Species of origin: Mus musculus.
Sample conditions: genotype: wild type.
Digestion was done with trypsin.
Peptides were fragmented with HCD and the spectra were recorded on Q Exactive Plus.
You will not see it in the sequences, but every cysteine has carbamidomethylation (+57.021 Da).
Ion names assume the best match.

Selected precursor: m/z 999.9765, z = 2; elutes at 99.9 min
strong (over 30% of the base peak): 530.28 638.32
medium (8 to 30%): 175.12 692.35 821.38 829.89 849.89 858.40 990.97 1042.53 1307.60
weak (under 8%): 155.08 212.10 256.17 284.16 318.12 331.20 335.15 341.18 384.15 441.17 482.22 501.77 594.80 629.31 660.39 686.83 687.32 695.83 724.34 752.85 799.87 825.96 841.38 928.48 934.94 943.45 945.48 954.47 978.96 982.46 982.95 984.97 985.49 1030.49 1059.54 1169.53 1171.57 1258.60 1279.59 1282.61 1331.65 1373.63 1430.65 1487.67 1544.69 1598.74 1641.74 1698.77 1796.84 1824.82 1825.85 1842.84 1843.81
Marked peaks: y(11)^2 = 638.32, y(5) = 692.35, precursor-H2O^2 = 990.97, y(1) = 175.12, y(17)^2 = 858.40, y(16)-NH3^2 = 821.38, y(17)-NH3^2 = 849.89, y(16)^2 = 829.89, b(15) = 1307.60, y(9)-NH3 = 1042.53, y(17)-NH3 = 1698.77, b(3) = 284.16, a(3) = 256.17, b(4) = 341.18, y(16)-NH3 = 1641.74, y(19)^2 = 943.45, y(11)-NH3 = 1258.60, y(14)-NH3 = 1487.67, b(19) = 1824.82, y(19)-NH3^2 = 934.94, y(2) = 335.15, y(7)-NH3 = 928.48, y(10)^2 = 594.80, y(3) = 482.22, a(19) = 1796.84, y(15)-NH3 = 1544.69, int. PGGGD = 384.15, y(12)-H2O^2 = 686.83, y(13)-NH3 = 1430.65, y(10)-NH3 = 1171.57, y(14)^2 = 752.85, y(2)-NH3 = 318.12, y(9) = 1059.54, a(15) = 1279.59, y(12)-NH3^2 = 687.32, y(12)-NH3 = 1373.63, int. GPG = 212.10, y(12)^2 = 695.83, y(11)-H2O^2 = 629.31, int. GP = 155.08
Candidate peptides:
1. [+42.0106]-AGLGPGGGDSEGGPRPLFCR [confident]
Mods: acetylation on the N-terminus; Molecular formula: C84H131N27O28S; Calculated monoisotopic mass: 1997.9378 Da; Precursor error: +0.3 ppm; Order taken from the database: G2-L3, P5-G6, G12-R15, P16-L17